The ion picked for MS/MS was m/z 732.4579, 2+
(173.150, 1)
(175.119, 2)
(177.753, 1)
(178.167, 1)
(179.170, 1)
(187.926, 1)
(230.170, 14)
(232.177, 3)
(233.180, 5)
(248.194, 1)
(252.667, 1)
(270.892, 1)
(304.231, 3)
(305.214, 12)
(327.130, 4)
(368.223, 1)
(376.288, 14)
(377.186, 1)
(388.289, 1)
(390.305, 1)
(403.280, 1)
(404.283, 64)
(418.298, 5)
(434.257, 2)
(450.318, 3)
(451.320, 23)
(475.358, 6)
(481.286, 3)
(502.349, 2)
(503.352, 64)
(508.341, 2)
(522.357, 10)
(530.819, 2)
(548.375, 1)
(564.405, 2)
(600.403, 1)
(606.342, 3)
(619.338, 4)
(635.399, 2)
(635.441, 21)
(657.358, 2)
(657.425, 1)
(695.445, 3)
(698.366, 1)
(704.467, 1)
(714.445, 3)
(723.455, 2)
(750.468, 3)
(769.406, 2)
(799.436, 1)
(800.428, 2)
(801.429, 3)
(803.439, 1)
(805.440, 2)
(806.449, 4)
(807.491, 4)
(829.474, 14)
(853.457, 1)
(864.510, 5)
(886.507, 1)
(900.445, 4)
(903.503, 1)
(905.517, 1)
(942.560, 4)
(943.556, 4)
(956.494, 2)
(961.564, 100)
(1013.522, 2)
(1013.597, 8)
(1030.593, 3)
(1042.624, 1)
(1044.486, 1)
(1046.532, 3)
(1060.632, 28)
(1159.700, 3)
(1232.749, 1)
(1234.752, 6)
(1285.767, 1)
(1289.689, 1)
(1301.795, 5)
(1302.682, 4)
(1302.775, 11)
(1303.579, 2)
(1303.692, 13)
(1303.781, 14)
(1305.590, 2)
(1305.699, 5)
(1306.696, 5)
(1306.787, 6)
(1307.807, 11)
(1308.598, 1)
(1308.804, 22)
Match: [TMTpro]-VVPGGDLAK[TMTpro] (prob. 99%)
Elemental formula: C54[13C]14H116N12[15N]4O18 | Calculated monoisotopic mass: 1462.9005 Da | Mass error: +0.5 ppm | Bond coverage: 8 of 8 | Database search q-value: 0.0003 | Measured neutral mass: 1462.901 Da | Peptide ends: one end was not made by the enzyme
Marked peaks: y1 at 451.32 | y2 at 522.36 | y3 at 635.44 | y4 at 750.47 | y5 at 807.49 | y6 at 864.51 | y7 at 961.56 | y7^2 at 481.29 | y8 at 1060.63 | y8^2 at 530.82 | b1 at 404.28 | b2 at 503.35 | b3 at 600.40 | b4 at 657.43 | b5 at 714.45 | b6 at 829.47 | b7 at 942.56 | b8 at 1013.60 | y7-18 at 943.56 | y8-18 at 1042.62 | a1 at 376.29 | a2 at 475.36 | precursor-18^2 at 723.46 | internal PGGD at 327.13 | tag ion at 305.21

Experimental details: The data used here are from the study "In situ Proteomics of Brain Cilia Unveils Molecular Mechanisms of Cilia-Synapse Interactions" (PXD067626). Source organism: Mus musculus. Conditions of this sample: extract: streptavidin-enriched biotinylated proteins; fraction: fraction 7. The enzyme used for digestion was trypsin. Fragmentation = HCD.